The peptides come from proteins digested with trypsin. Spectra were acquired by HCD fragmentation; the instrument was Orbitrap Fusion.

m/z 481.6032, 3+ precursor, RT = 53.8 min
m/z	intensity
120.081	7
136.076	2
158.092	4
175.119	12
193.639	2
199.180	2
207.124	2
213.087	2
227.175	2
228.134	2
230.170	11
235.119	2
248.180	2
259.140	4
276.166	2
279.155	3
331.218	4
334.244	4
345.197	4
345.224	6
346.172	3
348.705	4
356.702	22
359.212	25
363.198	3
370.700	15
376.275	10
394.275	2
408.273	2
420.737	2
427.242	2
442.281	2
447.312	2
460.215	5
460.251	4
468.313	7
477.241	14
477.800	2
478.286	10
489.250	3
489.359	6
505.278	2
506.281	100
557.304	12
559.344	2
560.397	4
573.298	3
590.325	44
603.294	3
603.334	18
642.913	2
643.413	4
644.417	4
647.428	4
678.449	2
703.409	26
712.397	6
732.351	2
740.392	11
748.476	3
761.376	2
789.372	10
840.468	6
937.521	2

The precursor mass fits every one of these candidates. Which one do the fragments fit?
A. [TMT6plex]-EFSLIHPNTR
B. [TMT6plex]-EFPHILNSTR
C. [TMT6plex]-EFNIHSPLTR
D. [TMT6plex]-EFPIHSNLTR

(B)

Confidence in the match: very strong
Labelled peaks:
y1 175.12
y2 276.17
y3 363.20
y4 477.24
y5 590.33
y6 703.41
y7 840.47
y7++ 420.74
y8 937.52
b1 359.21
b2 506.28
b3 603.33
b4 740.39
b4++ 370.70
b5++ 427.24
y1-NH3 158.09
y2-NH3 259.14
y3-NH3 346.17
y4-NH3 460.22
y5-NH3 573.30
a1 331.22
a2 478.29
a4 712.40
int IL-CO 199.18
int PH-CO 207.12
int IL 227.18
int LN 228.13
int PH 235.12
imm(F) 120.08
tag ion 230.17